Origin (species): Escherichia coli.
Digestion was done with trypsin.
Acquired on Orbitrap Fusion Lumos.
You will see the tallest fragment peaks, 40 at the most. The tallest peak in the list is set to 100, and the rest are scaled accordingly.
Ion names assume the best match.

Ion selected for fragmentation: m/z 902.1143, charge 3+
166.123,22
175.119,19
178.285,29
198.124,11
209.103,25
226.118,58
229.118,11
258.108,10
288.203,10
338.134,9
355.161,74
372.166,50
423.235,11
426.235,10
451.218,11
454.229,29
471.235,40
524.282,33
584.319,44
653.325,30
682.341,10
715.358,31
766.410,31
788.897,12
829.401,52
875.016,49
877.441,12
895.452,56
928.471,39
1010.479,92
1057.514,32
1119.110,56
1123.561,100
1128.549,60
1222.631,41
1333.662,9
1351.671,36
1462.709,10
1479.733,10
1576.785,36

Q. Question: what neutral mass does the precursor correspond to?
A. 2703.321 Da, which is the difference m/z − 1.00728 multiplied by 3.

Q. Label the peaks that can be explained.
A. {"175.119": "y1", "423.235": "y3", "524.282": "y4", "653.325": "y5", "766.410": "y6", "895.452": "y7", "1010.479": "y8", "1123.561": "y9", "1222.631": "y10", "1351.671": "y11", "1479.733": "y12", "1576.785": "y13", "788.897": "y13++", "209.103": "b2", "372.166": "b3", "471.235": "b4", "584.319": "b5", "715.358": "b6", "829.401": "b7", "928.471": "b8", "1057.514": "b9", "1128.549": "b10", "877.441": "y7-H2O", "1333.662": "y11-H2O", "1462.709": "y12-NH3", "198.124": "internal PQ-CO", "226.118": "internal PQ", "229.118": "internal VE", "258.108": "internal QE", "355.161": "internal PQE", "454.229": "internal PQEV", "682.341": "internal PQEVID"}

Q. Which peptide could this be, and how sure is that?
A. AHYVLMNVEAPQEVIDELETTFR
Chance of being right: 0.99

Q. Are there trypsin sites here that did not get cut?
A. None present.

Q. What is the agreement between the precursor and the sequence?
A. Calculation gives m/z 902.1144, hence an error of -0.1 ppm.

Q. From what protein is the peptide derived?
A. Small ribosomal subunit protein bS6 (rpsF, P0A4D1), residues 57 to 79.